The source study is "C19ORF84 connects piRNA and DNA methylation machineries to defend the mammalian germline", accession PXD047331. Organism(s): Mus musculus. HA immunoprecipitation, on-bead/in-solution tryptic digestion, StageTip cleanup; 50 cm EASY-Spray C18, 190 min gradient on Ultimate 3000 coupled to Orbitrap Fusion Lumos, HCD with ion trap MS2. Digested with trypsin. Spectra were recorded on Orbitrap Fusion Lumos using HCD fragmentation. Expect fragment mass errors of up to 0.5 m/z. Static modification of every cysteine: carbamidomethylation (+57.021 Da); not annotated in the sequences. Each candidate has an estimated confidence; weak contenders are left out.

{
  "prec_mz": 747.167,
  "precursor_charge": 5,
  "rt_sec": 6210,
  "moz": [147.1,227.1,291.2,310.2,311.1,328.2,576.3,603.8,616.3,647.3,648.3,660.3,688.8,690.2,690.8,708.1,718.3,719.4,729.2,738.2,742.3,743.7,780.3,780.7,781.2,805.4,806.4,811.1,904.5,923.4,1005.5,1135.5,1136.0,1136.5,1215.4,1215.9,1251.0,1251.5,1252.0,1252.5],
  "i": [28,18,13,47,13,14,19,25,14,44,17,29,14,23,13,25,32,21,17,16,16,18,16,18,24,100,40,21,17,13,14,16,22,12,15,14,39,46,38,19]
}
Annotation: 147.1 is y1 +K; 576.3 is y5; 647.3 is y6 +A; 718.3 is y7 +A; 805.4 is y8 +S; 904.5 is y9 +V; 616.3 is y12++ +PET; 603.8 is b10++; 660.3 is b11++ +I; 688.8 is b12++ +G; 690.8 is b18+++; 1136.0 is b20++ +SL; 1215.4 is b21++ +C; 1251.5 is b22++ +A; 1005.5 is b8 or y10; 743.7 is p-H2O^5; 648.3 is y6 isotope; 806.4 is y8 isotope
ID: M(ox)LM(ox)DRPTQSNIGIQTVDHSLCAPETVSAATQTVK
Certainty: very likely, 90%
Other possibilities: none in contention
Modified residues: oxidation on M1 and oxidation on M3; Chemical formula: C154H259N45O56S3; Calculated mass: 3730.7964 Da; Intensity explained: 53%; Precursor neutral mass: 3730.799 Da; Order taken from the database: M1-N10, I13-H18, S19-L20, P23-T25, T30-V33